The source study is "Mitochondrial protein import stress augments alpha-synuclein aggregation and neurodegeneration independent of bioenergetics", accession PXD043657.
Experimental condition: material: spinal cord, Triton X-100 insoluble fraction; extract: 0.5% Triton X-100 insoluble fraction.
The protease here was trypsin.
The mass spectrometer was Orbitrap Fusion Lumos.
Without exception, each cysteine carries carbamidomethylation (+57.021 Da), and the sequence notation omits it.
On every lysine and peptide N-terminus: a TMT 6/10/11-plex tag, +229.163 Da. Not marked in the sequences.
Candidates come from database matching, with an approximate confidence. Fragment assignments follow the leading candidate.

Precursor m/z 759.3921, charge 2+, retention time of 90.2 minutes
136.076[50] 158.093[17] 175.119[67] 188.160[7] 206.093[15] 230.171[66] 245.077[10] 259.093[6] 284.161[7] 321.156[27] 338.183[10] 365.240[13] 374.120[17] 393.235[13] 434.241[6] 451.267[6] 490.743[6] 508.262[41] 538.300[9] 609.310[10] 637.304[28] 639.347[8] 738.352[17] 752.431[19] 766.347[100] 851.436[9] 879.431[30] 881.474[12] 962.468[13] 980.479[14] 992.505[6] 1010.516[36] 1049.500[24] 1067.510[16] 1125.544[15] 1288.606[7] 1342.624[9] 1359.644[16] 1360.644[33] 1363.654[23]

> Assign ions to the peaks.
| m/z | ion |
|---|---|
| 175.119 | y1 |
| 338.183 | y2 |
| 451.267 | y3 |
| 538.300 | y4 |
| 639.347 | y5 |
| 752.431 | y6 |
| 881.474 | y7 |
| 1010.516 | y8 |
| 1125.544 | y9 |
| 393.235 | b1 |
| 508.262 | b2 |
| 637.304 | b3 |
| 766.347 | b4 |
| 879.431 | b5 |
| 980.479 | b6 |
| 1067.510 | b7 |
| 158.093 | y1-NH3 |
| 321.156 | y2-NH3 |
| 434.241 | y3-NH3 |
| 992.505 | y8-H2O |
| 962.468 | b6-H2O |
| 1049.500 | b7-H2O |
| 365.240 | a1 |
| 609.310 | a3 |
| 738.352 | a4 |
| 851.436 | a5 |
| 245.077 | internal DE |
| 259.093 | internal EE |
| 374.120 | internal DEE |
| 136.076 | Imm-Y |
| 230.171 | whole tag |

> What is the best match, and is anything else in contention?
YDEEITSLYR
Conf.: 0.99
Alternatives: none found